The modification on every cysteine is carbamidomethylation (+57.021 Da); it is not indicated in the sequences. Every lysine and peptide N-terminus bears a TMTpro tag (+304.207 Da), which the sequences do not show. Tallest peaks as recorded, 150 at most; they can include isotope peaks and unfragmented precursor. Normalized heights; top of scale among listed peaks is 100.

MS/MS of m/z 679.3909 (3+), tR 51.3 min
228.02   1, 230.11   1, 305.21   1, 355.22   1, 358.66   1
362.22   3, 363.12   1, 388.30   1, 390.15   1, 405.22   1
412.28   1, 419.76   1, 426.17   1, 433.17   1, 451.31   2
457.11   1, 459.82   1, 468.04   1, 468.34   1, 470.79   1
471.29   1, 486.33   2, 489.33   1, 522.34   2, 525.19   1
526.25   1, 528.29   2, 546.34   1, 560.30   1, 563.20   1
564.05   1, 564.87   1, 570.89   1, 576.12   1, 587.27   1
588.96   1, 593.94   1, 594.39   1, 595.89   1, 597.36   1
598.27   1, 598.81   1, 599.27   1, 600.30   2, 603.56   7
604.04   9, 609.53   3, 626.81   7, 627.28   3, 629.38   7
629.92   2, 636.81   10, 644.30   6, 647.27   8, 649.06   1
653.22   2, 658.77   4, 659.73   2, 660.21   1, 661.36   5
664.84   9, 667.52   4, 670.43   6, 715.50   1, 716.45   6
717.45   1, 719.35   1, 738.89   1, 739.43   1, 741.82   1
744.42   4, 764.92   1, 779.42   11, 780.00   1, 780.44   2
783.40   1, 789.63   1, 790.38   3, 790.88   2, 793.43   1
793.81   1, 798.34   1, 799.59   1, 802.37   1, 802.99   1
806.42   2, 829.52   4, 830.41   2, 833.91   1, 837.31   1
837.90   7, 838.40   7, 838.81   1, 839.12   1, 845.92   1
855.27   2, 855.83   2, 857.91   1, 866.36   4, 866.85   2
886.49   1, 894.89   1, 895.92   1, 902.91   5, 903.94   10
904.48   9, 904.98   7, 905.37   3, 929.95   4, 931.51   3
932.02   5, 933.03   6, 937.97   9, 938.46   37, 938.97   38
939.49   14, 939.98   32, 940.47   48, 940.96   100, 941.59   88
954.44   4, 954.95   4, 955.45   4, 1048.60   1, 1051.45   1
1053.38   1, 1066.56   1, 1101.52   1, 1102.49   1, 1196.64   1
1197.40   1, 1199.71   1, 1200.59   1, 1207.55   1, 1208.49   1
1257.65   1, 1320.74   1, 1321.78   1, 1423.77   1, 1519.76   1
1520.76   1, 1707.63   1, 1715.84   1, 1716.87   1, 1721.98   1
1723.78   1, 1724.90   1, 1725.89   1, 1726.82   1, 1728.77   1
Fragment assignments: b1 (362.22) | b1 iso1 (363.12) | y1 (451.31) | y8^2 (604.04) | b10^2 (629.38) | b5 (716.45) | b5 iso1 (717.45) | y4 (779.42) | b6 (829.52) | b6 iso1 (830.41) | y13^2 (837.90)
Peptide: GPTGVIGTNRPCAK
Est. probability: 90%
Elemental formula: C75[13C]14H152N22[15N]4O25S; Error: +0.7 ppm; Explained intensity: 8%; Bonds covered: 5 of 13; Residues whose order the peaks leave open: P2-V5, G7-R10, P11-A13

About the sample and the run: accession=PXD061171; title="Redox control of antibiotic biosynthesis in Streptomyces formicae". Origin (species): Streptomyces formicae. Sample details: material: whole-cell biomass; medium: SFM agar; time: 5 days growth. Digested with trypsin. Instrument and fragmentation method: Orbitrap Eclipse, CID. Fragment tolerance: 0.5 m/z.